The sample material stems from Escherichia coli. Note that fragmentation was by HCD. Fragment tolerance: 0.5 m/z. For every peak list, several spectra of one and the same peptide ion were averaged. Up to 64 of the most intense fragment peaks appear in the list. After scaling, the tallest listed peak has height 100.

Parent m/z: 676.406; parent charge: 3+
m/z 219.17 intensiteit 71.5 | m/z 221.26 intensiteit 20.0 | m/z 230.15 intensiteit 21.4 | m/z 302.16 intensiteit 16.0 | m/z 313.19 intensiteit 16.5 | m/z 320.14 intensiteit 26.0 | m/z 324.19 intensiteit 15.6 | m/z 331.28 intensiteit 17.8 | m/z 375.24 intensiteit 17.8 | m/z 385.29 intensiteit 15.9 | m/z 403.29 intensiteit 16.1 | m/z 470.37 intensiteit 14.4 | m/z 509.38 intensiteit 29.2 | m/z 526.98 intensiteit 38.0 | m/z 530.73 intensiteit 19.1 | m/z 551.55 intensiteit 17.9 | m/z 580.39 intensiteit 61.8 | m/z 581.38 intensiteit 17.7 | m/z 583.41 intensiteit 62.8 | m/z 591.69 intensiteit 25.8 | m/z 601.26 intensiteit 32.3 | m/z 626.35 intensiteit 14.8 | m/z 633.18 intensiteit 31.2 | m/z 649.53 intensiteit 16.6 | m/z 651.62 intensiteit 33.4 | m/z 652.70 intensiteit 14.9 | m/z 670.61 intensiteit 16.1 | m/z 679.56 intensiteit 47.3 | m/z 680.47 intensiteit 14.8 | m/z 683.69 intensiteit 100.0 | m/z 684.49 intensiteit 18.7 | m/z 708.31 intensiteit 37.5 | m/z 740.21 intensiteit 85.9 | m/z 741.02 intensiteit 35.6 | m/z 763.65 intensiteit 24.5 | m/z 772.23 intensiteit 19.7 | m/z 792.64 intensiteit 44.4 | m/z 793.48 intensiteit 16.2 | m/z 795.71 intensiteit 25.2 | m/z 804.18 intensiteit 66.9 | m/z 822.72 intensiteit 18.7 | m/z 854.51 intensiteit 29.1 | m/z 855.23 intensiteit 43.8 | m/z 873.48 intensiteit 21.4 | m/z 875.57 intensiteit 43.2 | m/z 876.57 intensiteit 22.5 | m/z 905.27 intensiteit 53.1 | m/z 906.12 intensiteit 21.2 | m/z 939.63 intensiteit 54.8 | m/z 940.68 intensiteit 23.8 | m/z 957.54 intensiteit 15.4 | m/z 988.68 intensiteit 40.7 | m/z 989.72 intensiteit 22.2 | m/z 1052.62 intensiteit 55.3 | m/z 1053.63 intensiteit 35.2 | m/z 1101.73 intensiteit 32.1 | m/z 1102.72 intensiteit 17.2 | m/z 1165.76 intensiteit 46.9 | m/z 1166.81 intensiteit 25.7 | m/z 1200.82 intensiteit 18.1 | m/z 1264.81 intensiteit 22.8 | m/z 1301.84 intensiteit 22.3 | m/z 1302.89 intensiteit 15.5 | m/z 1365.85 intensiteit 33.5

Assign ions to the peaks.
219.17 (b2) | 302.16 (b3-H2O) | 320.14 (b3) | 403.29 (b4-H2O) | 470.37 (y8++) | 509.38 (y4) | 526.98 (y9++) | 580.39 (y5) | 581.38 (y5 13C) | 583.41 (y10++) | 633.18 (y11++) | 670.61 (prec-H2O+++) | 679.56 (y6) | 680.47 (y6 13C) | 683.69 (y12++) | 740.21 (y13++) | 792.64 (y7) | 793.48 (y7 13C) | 804.18 (y14++) | 854.51 (y15++) | 905.27 (y16++) | 939.63 (y8) | 940.68 (y8 13C) | 957.54 (b9-H2O) | 1052.62 (y9) | 1053.63 (y9 13C) | 1165.76 (y10) | 1166.81 (y10 13C) | 1264.81 (y11) | 1365.85 (y12)

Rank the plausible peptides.
AFTTQLTVLLM[+15.9949]LVAKL[+6.0201]SR
Conf.: 0.99

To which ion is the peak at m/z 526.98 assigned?
Ion: y9++. m/z: 526.98. Corresponds to the last 9 residues (LMLVAKLSR), charge 2+.

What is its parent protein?
Glutamine--fructose-6-phosphate aminotransferase [isomerizing] (glmS, P17169), residues 405 to 422.